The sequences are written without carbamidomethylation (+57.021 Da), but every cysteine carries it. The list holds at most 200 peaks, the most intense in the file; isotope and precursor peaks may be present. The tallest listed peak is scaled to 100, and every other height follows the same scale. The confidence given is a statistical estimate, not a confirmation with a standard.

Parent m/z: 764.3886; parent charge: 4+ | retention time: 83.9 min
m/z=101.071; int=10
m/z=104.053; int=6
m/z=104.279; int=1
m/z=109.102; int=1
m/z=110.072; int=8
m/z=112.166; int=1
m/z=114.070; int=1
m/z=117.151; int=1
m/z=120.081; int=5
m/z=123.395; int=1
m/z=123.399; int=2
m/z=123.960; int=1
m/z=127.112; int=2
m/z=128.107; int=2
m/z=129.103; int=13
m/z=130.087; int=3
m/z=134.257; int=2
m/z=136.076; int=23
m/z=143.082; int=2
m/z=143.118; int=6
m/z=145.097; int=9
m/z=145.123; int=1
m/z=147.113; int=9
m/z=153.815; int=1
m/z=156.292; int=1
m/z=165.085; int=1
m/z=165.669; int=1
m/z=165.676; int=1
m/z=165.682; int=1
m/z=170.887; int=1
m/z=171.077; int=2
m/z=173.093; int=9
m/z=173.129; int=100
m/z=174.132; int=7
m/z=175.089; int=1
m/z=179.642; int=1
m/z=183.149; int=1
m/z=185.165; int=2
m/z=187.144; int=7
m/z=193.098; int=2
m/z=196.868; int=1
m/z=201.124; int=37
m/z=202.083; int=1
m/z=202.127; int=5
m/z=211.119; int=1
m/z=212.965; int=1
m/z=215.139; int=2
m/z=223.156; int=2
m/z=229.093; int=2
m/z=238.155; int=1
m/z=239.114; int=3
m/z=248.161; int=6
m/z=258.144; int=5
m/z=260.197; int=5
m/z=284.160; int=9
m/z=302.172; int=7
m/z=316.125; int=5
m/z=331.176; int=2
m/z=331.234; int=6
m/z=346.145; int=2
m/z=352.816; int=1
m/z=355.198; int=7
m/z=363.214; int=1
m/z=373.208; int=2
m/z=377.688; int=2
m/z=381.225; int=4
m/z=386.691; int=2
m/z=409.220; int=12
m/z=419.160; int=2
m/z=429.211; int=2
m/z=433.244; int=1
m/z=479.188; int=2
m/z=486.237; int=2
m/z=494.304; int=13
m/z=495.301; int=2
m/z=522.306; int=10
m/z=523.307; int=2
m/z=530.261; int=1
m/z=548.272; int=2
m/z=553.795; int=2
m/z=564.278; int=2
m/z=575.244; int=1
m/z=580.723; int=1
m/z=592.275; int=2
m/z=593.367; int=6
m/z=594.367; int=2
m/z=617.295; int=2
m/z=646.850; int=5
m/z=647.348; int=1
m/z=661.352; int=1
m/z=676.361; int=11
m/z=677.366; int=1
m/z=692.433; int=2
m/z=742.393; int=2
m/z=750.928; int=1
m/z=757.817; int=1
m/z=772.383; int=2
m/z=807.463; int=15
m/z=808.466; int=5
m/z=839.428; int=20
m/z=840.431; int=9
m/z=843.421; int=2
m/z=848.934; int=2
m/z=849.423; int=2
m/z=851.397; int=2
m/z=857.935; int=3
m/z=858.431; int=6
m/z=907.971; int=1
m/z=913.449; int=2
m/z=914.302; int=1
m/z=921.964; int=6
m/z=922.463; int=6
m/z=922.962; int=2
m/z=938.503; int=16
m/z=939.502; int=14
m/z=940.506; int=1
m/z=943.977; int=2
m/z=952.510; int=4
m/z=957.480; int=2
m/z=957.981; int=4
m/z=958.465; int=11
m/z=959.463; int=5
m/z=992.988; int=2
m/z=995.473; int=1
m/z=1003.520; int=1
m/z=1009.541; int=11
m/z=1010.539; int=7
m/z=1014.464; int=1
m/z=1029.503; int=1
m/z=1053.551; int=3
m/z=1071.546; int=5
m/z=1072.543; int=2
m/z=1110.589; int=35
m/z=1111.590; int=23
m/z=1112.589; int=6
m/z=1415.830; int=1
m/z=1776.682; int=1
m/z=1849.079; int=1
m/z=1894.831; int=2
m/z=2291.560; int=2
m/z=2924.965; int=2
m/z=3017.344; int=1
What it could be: {"GITHIGYTDLPSRMATQASTLYSNNITK via the M+1 peak": "strong"}
PTMs: none
Calculated mass: 3052.5288 Da
Share of listed intensity explained: 34%
Source protein: NAD(P) transhydrogenase, mitochondrial (Nnt, Q61941)
Protein positions: 367-394
Organism: Mus musculus
Measured neutral mass: 3053.525 Da (M+1 peak)
Residues the ladder does not order: G1-H4, G6-Y7, T8-D9, P11-T16, S23-I26
Assignments: 101.071 is imm. Q, 104.053 is imm. M, 110.072 is imm. H, 129.103 is y1-H2O, 130.087 is y1-NH3, 136.076 is imm. Y, 143.118 is a2, 147.113 is y1, 248.161 is y2, 284.160 is internal STL-H2O, 302.172 is internal STL, 316.125 is internal SNN, 373.208 is internal ASTL, 381.225 is a4, 409.220 is b4, 429.211 is internal SNNI, 479.188 is internal YSNN, 522.306 is b5, 523.307 is b5 isotope, 676.361 is y6, 677.366 is y6 isotope, 742.393 is b7, 839.428 is y7, 840.431 is y7 isotope, 848.934 is b16-H2O++, 849.423 is b16-NH3++, 857.935 is b16++, 858.431 is b16++ isotope, 913.449 is b17-NH3++, 921.964 is b17++, 922.463 is b17++ isotope, 922.962 is b17++ 2nd isotope, 952.510 is y8, 957.480 is b18++, 957.981 is b18++ isotope, 958.465 is b9, 959.463 is b9 isotope, 1053.551 is y9, 1071.546 is b10, 1072.543 is b10 isotope

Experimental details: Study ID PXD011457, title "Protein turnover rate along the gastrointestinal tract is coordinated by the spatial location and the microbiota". Biological source: Mus musculus. Experimental condition: fraction: SAX fraction pH 3. Peptides were generated by digestion with trypsin. The peptide ions were fragmented by HCD.